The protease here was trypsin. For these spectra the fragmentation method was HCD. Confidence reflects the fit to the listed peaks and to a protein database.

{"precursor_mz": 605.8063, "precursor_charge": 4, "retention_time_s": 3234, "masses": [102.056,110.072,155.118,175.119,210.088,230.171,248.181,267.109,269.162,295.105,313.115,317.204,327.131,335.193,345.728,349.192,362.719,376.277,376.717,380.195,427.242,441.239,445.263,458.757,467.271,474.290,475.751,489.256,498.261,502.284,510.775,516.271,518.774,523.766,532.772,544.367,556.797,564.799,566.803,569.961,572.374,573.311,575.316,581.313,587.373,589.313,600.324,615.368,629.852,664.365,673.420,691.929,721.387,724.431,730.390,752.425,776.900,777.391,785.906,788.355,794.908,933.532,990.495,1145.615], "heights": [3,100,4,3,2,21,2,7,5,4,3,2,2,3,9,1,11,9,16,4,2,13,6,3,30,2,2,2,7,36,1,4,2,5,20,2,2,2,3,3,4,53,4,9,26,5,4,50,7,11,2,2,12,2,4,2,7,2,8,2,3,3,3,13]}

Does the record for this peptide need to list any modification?
Yep: a TMT 6/10/11-plex tag on the N-terminus, phosphorylation on S8 and a TMT 6/10/11-plex tag on K17.

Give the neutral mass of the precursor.
2419.196 Da, found by subtracting 1.00728 from the m/z and multiplying the difference by 4.

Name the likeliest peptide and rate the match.
  (tmt)-SQGLHENS(ph)IPDNETGRK(tmt): high

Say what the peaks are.
- 110.072: imm(H)
- 573.311: y8^2+
- 615.368: b4
- 502.284: b3
- 467.271: y6^2+
- 587.373: a4
- 230.171: cleaved tag
- 532.772: b8-98^2+
- 376.717: b5^2+
- 1145.615: y8
- 441.239: b6^2+
- 721.387: y11-98^2+
- 664.365: y10-98^2+
- 345.728: y4^2+
- 581.313: prec-98^4+
- 376.277: y1
- 785.906: y12-98^2+
- 498.261: b7^2+
- 629.852: y9^2+
- 267.109: int HE
- 445.263: b2
- 589.313: b9-98^2+
- 516.271: y7-17^2+
- 572.374: y3-17
- 380.195: int LHE
- 933.532: y6
- 102.056: imm(E)
- 458.757: y6-17^2+
- 327.131: int PDN
- 752.425: b5
- 317.204: b1
- 489.256: b7-18^2+
- 564.799: y8-17^2+
- 673.420: y4-17
- 474.290: a3
- 724.431: a5

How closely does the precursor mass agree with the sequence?
By calculation the m/z is 605.8047, which means an error of +2.6 ppm.